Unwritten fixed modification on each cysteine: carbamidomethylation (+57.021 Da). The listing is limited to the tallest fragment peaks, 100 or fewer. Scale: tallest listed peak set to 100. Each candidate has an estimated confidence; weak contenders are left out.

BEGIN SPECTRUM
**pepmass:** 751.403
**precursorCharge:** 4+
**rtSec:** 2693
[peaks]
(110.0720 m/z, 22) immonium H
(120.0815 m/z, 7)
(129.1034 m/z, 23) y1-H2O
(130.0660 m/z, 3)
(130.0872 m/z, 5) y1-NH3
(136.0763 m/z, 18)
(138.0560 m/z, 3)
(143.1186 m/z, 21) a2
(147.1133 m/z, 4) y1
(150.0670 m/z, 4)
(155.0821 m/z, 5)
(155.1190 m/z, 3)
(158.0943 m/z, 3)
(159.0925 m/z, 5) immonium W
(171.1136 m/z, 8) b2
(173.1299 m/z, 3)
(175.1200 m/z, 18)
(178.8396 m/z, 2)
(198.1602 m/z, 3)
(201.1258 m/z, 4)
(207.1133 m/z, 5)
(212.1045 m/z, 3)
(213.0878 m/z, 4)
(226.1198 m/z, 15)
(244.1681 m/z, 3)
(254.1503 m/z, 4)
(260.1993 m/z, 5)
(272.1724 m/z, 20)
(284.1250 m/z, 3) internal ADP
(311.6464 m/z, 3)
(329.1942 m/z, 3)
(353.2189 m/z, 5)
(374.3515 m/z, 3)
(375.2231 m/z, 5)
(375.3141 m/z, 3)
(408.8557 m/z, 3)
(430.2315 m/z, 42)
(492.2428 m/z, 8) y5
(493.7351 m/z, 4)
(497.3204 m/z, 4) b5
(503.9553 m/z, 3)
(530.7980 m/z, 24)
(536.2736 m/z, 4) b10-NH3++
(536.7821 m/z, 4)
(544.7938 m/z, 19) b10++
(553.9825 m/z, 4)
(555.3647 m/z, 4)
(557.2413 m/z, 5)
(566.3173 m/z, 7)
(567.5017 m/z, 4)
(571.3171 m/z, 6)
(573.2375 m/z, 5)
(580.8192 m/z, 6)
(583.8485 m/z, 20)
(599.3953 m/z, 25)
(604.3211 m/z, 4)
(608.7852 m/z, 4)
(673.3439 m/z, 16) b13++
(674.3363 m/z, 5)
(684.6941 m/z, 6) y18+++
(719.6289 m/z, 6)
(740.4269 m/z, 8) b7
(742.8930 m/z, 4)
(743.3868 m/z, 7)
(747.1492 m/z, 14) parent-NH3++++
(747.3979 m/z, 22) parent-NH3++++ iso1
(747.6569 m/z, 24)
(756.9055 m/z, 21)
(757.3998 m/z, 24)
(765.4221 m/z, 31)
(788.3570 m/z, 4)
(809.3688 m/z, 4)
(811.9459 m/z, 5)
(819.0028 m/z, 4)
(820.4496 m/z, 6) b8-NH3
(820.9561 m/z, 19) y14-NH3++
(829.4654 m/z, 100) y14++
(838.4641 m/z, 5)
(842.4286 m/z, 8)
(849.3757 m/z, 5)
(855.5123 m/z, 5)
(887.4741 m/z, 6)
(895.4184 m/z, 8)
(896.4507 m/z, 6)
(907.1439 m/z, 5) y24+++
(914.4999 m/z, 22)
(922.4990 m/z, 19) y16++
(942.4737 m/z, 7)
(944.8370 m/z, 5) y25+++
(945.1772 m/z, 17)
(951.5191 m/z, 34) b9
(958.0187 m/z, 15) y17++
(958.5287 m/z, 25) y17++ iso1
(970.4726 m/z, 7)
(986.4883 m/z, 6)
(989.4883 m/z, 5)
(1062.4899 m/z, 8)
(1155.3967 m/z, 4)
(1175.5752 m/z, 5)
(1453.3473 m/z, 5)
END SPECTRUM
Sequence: GLLGRWGPNHAADPIITRWKRDSSGNK
ID confidence: 90%
Next best: none close
PTMs: none | Share of listed intensity explained: 41% | Source protein: ADP-ribose pyrophosphatase, mitochondrial (NUDT9, Q9BW91) | Protein positions: 160-186 | Protein's organism: Homo sapiens | Observed mass: 3001.583 Da | Order not shown by the fragments: G1-L2, G4-R5, W6-G7, P8-N9, A12-D13, P14-D22, S23-N26

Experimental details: Sample: Homo sapiens. Proteins were subjected to digestion with trypsin. Method used for fragmentation: HCD.